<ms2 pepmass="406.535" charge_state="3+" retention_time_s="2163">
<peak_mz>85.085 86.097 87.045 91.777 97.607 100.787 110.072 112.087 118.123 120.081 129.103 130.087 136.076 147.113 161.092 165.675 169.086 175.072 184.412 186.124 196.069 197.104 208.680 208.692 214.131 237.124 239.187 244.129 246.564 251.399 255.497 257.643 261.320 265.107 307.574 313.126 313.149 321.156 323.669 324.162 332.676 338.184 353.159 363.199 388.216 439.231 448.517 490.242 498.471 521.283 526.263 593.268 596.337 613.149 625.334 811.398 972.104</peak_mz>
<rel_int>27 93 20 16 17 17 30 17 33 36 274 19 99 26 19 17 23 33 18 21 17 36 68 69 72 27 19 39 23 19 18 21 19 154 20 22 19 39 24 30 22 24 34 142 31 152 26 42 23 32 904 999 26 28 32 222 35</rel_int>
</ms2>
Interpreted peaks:
338.184 → y2+ +RY
439.231 → y3+ +T
526.263 → y4+ +S
625.334 → y5+ +V
214.131 → b2+ +GR
593.268 → b5+ +YTD
321.156 → y2-NH3+
197.104 → b2-NH3+
112.087 → imm R-NH3
136.076 → imm Y
Rank 1: GRYTDVSTRY (confident)
Molecular formula: C52H80N16O18 | Calculated mass: 1216.5836 Da | Bond coverage: 5 of 9 | From protein: Thioredoxin-related transmembrane protein 2 (TMX2, Q9Y320) | Taxon: Homo sapiens | Precursor neutral mass: 1216.583 Da | Order not fixed by the main ion series: G1-R2, Y3-D5, R9-Y10

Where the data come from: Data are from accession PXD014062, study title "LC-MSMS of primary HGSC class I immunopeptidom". Sample source (organism): Homo sapiens. The peptides under study were measured in the absence of a protease digestion step. Measurements were performed with Q Exactive HF as the instrument.